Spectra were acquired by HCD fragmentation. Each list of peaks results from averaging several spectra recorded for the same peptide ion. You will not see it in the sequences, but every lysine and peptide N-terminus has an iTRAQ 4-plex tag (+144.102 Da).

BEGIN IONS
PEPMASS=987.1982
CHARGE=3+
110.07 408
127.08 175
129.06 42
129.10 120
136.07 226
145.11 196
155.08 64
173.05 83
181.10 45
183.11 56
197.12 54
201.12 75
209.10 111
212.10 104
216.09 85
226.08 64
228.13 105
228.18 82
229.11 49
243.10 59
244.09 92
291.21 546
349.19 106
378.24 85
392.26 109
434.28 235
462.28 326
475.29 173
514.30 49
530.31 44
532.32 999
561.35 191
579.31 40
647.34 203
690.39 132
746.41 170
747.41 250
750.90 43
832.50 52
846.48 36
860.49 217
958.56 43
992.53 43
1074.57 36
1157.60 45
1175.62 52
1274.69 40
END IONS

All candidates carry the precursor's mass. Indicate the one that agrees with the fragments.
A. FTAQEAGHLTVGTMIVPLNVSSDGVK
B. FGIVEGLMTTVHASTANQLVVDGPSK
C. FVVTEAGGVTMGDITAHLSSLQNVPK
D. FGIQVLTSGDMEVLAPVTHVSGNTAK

B, FGIVEGLMTTVHASTANQLVVDGPSK. Matches (b and y ions) = 1 for A, 14 for B, 1 for C and 5 for D.

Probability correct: 99%
Peak labels: 291.21 = y1 | 378.24 = y2 | 475.29 = y3 | 532.32 = y4 | 647.34 = y5 | 746.41 = y6 | 958.56 = y8 | 349.19 = b2 | 462.28 = b3 | 561.35 = b4 | 690.39 = b5 | 747.41 = b6 | 860.49 = b7 | 750.90 = b13 2+ | 514.30 = y4-H2O | 1074.57 = b9-H2O | 1175.62 = b10-H2O | 1274.69 = b11-H2O | 434.28 = a3 | 832.50 = a7 | 127.08 = internal GP-CO | 155.08 = internal GP | 173.05 = internal DG | 181.10 = internal HA-CO | 183.11 = internal TV-H2O | 201.12 = internal TV | 209.10 = internal HA | 229.11 = internal VE | 243.10 = internal NQ | 110.07 = Imm-H | 145.11 = tag ion